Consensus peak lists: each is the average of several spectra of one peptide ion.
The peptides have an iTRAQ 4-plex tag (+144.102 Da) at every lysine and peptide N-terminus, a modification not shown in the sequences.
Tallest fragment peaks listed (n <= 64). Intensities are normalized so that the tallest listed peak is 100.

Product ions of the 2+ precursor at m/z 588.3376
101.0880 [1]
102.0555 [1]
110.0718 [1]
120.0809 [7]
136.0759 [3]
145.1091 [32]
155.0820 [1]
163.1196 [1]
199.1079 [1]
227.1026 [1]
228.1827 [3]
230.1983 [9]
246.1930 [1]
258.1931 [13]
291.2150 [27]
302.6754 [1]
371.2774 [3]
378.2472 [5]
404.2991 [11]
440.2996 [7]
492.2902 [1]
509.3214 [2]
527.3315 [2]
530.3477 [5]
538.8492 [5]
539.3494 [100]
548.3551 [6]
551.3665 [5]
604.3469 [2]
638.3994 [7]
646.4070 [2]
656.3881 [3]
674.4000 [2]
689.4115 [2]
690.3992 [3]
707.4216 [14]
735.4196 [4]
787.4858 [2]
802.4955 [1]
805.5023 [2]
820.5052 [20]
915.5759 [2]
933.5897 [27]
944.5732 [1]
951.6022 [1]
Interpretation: LLS[Phospho]SFLK (0.60) / LIS[Phospho]SFLK (0.40)
Marked peaks under the best match:
- 120.0809: immonium F
- 145.1091: intact tag
- 230.1983: a1
- 258.1931: b1
- 291.2150: y1
- 371.2774: b2
- 404.2991: y2
- 440.2996: b3-H3PO4
- 527.3315: b4-H3PO4
- 539.3494: precursor-H3PO4++
- 551.3665: y3
- 638.3994: y4
- 674.4000: b5-H3PO4
- 707.4216: y5-H3PO4
- 787.4858: b6-H3PO4
- 820.5052: y6-H3PO4

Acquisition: Taxon: Mus musculus. The data were collected using HCD fragmentation.